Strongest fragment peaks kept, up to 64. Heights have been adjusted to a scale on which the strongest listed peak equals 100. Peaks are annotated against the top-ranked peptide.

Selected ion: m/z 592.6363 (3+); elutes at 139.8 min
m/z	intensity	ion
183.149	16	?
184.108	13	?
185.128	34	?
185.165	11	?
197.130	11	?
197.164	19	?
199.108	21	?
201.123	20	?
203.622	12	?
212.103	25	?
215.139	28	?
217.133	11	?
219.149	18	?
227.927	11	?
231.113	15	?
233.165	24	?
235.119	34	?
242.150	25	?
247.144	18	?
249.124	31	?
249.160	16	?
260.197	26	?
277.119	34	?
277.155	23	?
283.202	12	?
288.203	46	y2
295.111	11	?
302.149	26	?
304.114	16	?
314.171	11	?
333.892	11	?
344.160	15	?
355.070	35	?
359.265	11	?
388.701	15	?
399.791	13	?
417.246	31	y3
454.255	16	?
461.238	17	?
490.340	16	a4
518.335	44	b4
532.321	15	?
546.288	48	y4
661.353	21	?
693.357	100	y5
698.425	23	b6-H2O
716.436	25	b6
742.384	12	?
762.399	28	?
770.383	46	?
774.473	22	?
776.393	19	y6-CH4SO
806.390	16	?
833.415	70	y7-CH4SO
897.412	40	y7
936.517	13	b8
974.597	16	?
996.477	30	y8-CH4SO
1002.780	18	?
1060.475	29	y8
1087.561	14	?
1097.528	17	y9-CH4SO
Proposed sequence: KIYLPTYGM[+15.9949]FEELR (high)
Mods: oxidation on M9
Formula: C83H126N18O23S
Calculated monoisotopic mass: 1774.8964 Da
Cleavages seen: 8 of 13
Protein: Carbon-nitrogen hydrolase family protein (CT1494, Q8KCC8)
Taxon: Chlorobaculum tepidum
Neutral mass: 1774.887 Da
Residues whose order the peaks leave open: K1-L4, P5-T6, L13-R14

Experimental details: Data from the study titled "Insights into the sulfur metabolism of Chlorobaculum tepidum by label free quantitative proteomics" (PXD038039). The biological material was derived from Chlorobaculum tepidum TLS. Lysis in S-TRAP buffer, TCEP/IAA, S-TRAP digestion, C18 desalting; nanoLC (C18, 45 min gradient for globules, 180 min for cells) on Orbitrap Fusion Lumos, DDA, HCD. The sample: material: whole cell lysate; time: 40 hours post incubation. Protein digestion was performed with trypsin. These are HCD spectra.